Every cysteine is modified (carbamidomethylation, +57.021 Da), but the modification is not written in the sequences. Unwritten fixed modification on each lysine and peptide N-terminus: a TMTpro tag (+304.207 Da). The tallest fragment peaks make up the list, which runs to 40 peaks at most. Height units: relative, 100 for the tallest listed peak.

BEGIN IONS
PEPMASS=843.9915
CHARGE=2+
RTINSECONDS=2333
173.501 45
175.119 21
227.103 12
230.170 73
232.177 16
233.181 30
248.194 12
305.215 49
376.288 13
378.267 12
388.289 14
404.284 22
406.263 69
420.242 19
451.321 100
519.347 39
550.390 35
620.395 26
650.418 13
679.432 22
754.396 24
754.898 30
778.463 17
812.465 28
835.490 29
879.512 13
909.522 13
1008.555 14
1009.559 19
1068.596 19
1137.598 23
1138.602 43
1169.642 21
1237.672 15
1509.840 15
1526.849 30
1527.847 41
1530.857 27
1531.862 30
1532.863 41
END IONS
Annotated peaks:
451.321 → y1
550.390 → y2
679.432 → y3
909.522 → y5
406.263 → b1
519.347 → b2
620.395 → b3
778.463 → b5
879.512 → b6
1008.555 → b7
1137.598 → b8
378.267 → a1
305.215 → intact tag
Rank 1: TLTGTTEEVK (near certain)
Modified residues: only the fixed ones
Molecular formula: C61[13C]14H129N13[15N]4O25
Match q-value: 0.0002
Protein match: Collagen type VI alpha 3 chain (Col6a3, A0ABK0LI99)
Protein positions: 626-635
Species: Rattus norvegicus
Observed mass: 1685.968 Da

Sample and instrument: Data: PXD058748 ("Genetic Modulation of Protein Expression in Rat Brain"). Origin (species): Rattus norvegicus. Recorded for this sample: material: whole brain. For digestion, trypsin was used. The mass spectrometer used was Orbitrap Fusion, with HCD as the fragmentation method.